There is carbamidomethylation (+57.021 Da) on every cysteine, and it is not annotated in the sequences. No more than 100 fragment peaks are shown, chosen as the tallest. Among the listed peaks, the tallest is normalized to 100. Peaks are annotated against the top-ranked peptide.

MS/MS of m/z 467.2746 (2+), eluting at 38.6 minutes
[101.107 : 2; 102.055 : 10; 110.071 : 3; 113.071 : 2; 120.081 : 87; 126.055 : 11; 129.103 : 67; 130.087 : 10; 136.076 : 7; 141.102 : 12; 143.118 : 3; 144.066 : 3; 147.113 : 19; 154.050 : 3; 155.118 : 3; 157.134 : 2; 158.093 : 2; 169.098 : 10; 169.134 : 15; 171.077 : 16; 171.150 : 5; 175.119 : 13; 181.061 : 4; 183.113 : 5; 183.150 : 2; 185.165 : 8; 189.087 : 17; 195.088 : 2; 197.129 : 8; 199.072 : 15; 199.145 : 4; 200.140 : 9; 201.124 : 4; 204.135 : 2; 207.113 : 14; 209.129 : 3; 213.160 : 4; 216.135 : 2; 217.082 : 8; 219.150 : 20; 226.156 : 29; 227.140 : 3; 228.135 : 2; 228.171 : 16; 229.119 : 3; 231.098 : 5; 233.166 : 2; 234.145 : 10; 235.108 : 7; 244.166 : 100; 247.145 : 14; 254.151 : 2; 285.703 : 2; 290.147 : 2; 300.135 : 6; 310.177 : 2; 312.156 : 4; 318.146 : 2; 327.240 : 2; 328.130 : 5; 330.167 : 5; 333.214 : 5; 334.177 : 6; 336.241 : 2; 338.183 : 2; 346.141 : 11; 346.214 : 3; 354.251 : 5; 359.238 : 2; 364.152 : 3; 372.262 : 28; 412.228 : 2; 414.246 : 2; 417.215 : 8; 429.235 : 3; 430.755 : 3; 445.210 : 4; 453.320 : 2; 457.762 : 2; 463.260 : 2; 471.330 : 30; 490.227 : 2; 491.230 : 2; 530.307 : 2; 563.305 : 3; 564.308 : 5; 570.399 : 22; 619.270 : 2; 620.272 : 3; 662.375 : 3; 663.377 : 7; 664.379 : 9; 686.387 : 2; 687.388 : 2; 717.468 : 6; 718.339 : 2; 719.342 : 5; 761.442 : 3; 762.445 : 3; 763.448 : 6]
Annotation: {"101.107": "immonium K", "102.055": "a1", "120.081": "immonium F", "129.103": "y1-H2O", "130.087": "y1-NH3", "147.113": "y1", "171.150": "int(VV-CO)", "189.087": "a2", "199.072": "b2-H2O", "199.145": "int(VV)", "207.113": "int(SF-CO)", "217.082": "b2", "219.150": "int(FV-CO)", "226.156": "y2-H2O", "227.140": "y2-NH3", "228.171": "int(VK)", "235.108": "int(SF)", "244.166": "y2", "247.145": "int(FV)", "285.703": "y5^2", "327.240": "int(VVK)", "334.177": "int(SFV)", "346.141": "b3-H2O", "346.214": "int(FVV)", "354.251": "y3-H2O", "359.238": "y6^2", "364.152": "b3", "372.262": "y3", "445.210": "b4-H2O", "453.320": "y4-H2O", "471.330": "y4", "570.399": "y5", "717.468": "y6"}
First choice: ESFVVKPK (firm)
Molecular formula: C44H72N10O12
Calculated monoisotopic mass: 932.5331 Da
Precursor mass error: +1.6 ppm
Explained intensity: 66%
Cleavages seen: 6 of 7
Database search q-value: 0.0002
Observed mass: 932.535 Da

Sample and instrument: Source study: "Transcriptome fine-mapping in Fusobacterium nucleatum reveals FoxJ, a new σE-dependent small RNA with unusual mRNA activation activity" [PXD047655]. Organism: Fusobacterium nucleatum subsp. nucleatum ATCC 23726. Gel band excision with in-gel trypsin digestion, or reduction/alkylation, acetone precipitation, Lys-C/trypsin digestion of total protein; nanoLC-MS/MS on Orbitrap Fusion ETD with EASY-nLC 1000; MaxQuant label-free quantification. Recorded for this sample: strain: ATCC 23726; material: cells; genome: NZ_CP028109.1. The proteins were cleaved with trypsin. Data were collected with HCD fragmentation on Orbitrap Fusion.